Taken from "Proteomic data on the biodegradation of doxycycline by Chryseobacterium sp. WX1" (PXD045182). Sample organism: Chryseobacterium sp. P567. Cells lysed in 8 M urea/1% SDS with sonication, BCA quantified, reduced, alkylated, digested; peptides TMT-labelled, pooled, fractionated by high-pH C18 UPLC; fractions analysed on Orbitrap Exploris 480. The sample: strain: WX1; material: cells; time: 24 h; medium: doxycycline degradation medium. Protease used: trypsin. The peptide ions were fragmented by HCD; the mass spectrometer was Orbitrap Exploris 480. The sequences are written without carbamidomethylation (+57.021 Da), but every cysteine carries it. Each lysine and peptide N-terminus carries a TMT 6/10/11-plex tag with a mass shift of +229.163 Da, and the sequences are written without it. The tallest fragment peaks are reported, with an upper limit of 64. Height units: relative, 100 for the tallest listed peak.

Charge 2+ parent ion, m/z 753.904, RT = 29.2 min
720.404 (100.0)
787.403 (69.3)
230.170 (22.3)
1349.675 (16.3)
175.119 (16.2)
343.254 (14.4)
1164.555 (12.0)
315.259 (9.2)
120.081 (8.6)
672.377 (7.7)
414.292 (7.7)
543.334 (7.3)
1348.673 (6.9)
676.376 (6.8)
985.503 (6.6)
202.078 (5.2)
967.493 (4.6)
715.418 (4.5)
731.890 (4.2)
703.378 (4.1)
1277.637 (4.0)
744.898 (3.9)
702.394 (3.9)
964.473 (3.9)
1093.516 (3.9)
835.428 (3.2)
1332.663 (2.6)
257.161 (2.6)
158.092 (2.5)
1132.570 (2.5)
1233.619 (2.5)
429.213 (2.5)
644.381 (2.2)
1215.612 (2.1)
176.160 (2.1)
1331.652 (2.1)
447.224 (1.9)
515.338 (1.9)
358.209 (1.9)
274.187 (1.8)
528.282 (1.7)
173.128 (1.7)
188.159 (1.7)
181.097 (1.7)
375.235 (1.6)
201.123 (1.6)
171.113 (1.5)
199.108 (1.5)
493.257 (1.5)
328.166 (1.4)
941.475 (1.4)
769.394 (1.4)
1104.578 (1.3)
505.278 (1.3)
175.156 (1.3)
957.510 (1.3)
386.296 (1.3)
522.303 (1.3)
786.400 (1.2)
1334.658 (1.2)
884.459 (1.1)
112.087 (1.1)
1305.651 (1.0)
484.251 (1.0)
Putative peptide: LAEEDPTFTVR 99%
PTMs: only the fixed ones
Calculated monoisotopic mass: 1505.7929 Da
Bond coverage: 10 of 10
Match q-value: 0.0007
Source protein: Elongation factor G (fusA, A0A1Z3W7D5)
Observed mass: 1505.793 Da
Ion assignments:
y6+: 720.404
b5+: 787.403
tag ion: 230.170
y1+: 175.119
b1+: 343.254
y10+: 1164.555
a1+: 315.259
imm. F: 120.081
b4+: 672.377
b2+: 414.292
b3+: 543.334
b7+: 985.503
b7-H2O+: 967.493
y6-NH3+: 703.378
precursor-H2O++: 744.898
y6-H2O+: 702.394
y8+: 964.473
y9+: 1093.516
y7+: 835.428
y2-NH3+: 257.161
y1-NH3+: 158.092
b8+: 1132.570
b9+: 1233.619
a4+: 644.381
b9-H2O+: 1215.612
int PTFT: 447.224
a3+: 515.338
y3-NH3+: 358.209
y2+: 274.187
int TV-CO: 173.128
int PT-H2O: 181.097
y3+: 375.235
int TV: 201.123
int PT-CO: 171.113
int PT: 199.108
b5-H2O+: 769.394
a8+: 1104.578
y4-NH3+: 505.278
a7+: 957.510
a2+: 386.296
y4+: 522.303
b6+: 884.459
imm. R-NH3: 112.087